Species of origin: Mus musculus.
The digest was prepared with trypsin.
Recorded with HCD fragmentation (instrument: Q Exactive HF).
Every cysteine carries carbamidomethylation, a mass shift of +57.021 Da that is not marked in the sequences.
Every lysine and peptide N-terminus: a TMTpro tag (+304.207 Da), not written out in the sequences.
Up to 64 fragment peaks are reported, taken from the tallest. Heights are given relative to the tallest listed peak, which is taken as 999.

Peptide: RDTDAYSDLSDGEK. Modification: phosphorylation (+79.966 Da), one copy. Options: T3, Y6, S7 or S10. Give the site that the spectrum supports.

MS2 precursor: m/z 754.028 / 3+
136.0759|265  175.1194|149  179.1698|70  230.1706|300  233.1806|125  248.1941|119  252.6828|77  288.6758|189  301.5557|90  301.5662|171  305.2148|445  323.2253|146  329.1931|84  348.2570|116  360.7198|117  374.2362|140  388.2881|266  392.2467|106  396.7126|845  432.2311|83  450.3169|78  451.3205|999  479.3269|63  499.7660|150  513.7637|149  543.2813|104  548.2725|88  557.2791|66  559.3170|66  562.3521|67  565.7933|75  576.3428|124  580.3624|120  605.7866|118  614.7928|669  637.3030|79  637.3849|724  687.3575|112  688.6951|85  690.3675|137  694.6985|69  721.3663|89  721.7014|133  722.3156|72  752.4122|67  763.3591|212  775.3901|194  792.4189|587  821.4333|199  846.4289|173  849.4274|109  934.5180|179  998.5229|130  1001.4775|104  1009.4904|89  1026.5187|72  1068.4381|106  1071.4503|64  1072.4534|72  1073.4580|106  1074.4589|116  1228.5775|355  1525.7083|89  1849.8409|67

It is S10, and not S7, that fits b7++ at 557.2791, b8++ at 614.7928 and b8 at 1228.5775. Looking at b6++ at 513.7637, b8++ at 614.7928 and b8 at 1228.5775, the match is with S10, not with Y6. A modification at S10 accounts for b4++ at 396.7126, b8++ at 614.7928 and b4 at 792.4189, whereas one at T3 does not. The modified site is S10, giving RDTDAYSDLS[Phospho]DGEK.

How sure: very strong
Labelled peaks: {"451.3205": "y1", "580.3624": "y2", "637.3849": "y3", "752.4122": "y4", "576.3428": "b2", "288.6758": "b2++", "792.4189": "b4", "396.7126": "b4++", "432.2311": "b5++", "1026.5187": "b6", "513.7637": "b6++", "557.2791": "b7++", "1228.5775": "b8", "614.7928": "b8++", "562.3521": "y2-H2O", "821.4333": "y5-H3PO4", "934.5180": "y6-H3PO4", "559.3170": "b2-NH3", "775.3901": "b4-NH3", "846.4289": "b5-NH3", "1009.4904": "b6-NH3", "548.2725": "b7-H2O++", "605.7866": "b8-H2O++", "1525.7083": "b11-H3PO4", "763.3591": "b11-H3PO4++", "998.5229": "a6", "721.3663": "parent-H3PO4+++", "136.0759": "Y immonium", "305.2148": "cleaved tag", "721.7014": "parent-H3PO4+++ isotope"}